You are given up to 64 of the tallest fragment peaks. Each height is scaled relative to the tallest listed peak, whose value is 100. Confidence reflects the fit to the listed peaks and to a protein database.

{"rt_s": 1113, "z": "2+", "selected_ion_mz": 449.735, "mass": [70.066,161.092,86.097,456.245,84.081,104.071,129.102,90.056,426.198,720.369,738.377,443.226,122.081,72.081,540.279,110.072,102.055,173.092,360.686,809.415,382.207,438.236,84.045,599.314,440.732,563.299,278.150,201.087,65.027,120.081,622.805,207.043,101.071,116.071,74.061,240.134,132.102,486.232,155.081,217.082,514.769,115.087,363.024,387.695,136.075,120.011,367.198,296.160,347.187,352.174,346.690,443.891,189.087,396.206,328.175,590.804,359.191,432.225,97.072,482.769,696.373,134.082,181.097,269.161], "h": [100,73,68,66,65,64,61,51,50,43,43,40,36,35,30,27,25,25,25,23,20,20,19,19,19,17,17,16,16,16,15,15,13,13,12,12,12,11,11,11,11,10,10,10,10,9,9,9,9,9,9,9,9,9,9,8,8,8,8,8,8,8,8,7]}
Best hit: KEANPPTAA
Conf.: 99%
Modified residues: none; Matched intensity: 56%; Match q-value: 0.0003; Source protein: Low-density lipoprotein receptor-related protein 12 (LRP12, Q9Y561)
Marked peaks: 70.07 (imm P) | 161.09 (y2) | 456.25 (y5) | 84.08 (imm K-NH3) | 90.06 (y1) | 426.20 (b4-NH3) | 720.37 (b7-H2O) | 738.38 (b7) | 443.23 (b4) | 540.28 (b5) | 102.06 (imm E) | 173.09 (internal TA) | 360.69 (b7-H2O^2) | 809.42 (b8) | 438.24 (y5-H2O) | 84.05 (imm E-H2O) | 440.73 (parent-H2O^2) | 278.15 (internal PPT-H2O) | 201.09 (internal EA) | 74.06 (imm T) | 240.13 (b2-H2O) | 155.08 (internal TA-H2O) | 367.20 (internal PPTA) | 296.16 (internal PPT) | 396.21 (b8-H2O^2) | 359.19 (y4)

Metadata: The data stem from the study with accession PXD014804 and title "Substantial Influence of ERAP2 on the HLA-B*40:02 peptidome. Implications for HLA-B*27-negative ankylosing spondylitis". The sample originates from Homo sapiens. Recorded for this sample: strain: HMy2.C1R transfected with HLA-B*40:02; material: B lymphoblastoid cells; extract: HLA class I-bound peptides (W6/32 immunoaffinity, acid elution). Protease: none. The fragmentation method was HCD, and the measurements were made on Q Exactive.